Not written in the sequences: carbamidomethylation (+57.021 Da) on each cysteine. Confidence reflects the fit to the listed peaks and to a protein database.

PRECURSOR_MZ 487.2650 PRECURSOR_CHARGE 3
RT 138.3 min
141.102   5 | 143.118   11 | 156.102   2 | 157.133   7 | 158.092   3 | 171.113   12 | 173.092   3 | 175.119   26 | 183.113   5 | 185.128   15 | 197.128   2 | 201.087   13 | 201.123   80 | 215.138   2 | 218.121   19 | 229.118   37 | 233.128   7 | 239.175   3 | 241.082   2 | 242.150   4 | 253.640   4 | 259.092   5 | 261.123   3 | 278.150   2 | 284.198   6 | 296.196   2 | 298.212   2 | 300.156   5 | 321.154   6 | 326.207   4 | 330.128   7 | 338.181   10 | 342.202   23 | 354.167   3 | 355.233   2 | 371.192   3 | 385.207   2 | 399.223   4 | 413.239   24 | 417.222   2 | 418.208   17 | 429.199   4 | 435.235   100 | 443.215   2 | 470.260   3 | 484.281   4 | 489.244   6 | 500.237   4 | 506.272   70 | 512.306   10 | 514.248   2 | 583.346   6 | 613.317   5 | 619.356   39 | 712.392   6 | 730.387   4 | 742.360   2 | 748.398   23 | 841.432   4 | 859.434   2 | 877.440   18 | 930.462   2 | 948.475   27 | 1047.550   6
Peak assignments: 435.235 is y3, 201.123 is a2, 506.272 is y4, 619.356 is y5, 229.118 is b2, 948.475 is y8, 175.119 is y1, 413.239 is b4, 342.202 is b3, 748.398 is y6, 218.121 is y3^2, 877.440 is y7, 418.208 is y3-NH3, 185.128 is internal LA, 201.087 is internal AE, 171.113 is internal AV, 143.118 is internal AV-CO, 338.181 is y2, 512.306 is b5, 330.128 is internal AEE, 157.133 is internal LA-CO, 233.128 is internal PY-CO, 1047.550 is y9, 284.198 is internal LAV, 321.154 is y2-NH3, 583.346 is b6, 712.392 is b7, 489.244 is y4-NH3, 259.092 is internal EE, 300.156 is internal VAE, 429.199 is internal VAEE, 841.432 is b8, 730.387 is y6-H2O, 242.150 is internal AVA, 253.640 is y4^2, 158.092 is y1-NH3, 173.092 is internal AE-CO, 261.123 is internal PY, 371.192 is internal AVAE, 417.222 is y3-H2O, 930.462 is y8-H2O, 355.233 is internal LAVA, 241.082 is internal EE-H2O, 298.212 is internal LLA, 443.215 is internal AEEL, 859.434 is y7-H2O
Candidates, best first:
* DLLAVAEELAPYR (99%)
Modifications: none
Formula: C66H106N16O21
Theoretical neutral mass: 1458.7718 Da
Error: +0.9 ppm
Matched intensity: 93%
Protein match: Adenylosuccinate synthetase (purA, Q6MN06)
Residues: 190-202
Protein's organism: Bdellovibrio bacteriovorus
Stretches of unproven order: D1-L2

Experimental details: Sample conditions: organism: Bdellovibrio bacteriovorus; material: cells; extract: whole cell extract; method: Q Exactive, HCD, 120 min gradient. The protease here was trypsin. The spectra were recorded with HCD fragmentation.